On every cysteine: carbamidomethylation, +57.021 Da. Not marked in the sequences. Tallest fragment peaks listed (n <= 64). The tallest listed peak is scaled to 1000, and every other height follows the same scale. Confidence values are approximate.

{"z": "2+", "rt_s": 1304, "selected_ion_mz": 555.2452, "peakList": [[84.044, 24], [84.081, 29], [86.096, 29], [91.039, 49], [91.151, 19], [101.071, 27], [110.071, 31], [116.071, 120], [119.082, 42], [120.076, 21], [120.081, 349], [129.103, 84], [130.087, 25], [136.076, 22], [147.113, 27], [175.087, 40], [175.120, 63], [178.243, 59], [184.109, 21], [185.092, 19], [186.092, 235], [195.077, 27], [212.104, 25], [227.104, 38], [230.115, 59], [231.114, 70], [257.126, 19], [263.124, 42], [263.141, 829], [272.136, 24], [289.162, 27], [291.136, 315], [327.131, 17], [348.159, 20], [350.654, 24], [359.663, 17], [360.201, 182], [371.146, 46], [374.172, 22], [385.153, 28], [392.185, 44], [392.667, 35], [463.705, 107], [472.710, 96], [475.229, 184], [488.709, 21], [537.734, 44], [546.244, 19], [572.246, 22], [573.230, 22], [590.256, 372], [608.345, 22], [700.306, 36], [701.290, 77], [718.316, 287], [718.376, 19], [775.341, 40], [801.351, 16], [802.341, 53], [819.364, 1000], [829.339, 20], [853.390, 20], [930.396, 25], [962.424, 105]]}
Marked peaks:
819.36	y7
263.14	a2
590.26	y5
120.08	imm F
291.14	b2
718.32	y6
475.23	y4
360.20	y3
962.42	y8
472.71	y8-H2O++
701.29	y6-NH3
175.12	y1
230.12	internal-TQ
802.34	y7-NH3
392.19	b3
700.31	y6-H2O
101.07	imm Q
289.16	y2
212.10	internal-TQ-H2O
272.14	y2-NH3
84.04	imm Q-NH3
350.65	y6-H2O++
573.23	y5-NH3
374.17	b3-H2O
572.25	y5-H2O
546.24	prec-H2O++
359.66	y6++
801.35	y7-H2O
Matches:
* FE[Methyl]TQDDANR (prob. 90%)
Formula: C45H68N14O19
Calculated mass: 1108.4785 Da
Mass error: -2.4 ppm
Cleavages seen: 8 of 8
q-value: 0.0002
Observed mass: 1108.476 Da
Order taken from the database: none

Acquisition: The sample under study is from Prevotella intermedia ATCC 25611 = DSM 20706. Sample details: strain: ATCC 25611; medium: brain-heart infusion and tryptic soy broth with hemin, vitamin K and cysteine; time: 24 h growth. Digestion enzyme: trypsin. MS/MS on Orbitrap Fusion Lumos, fragmentation by HCD.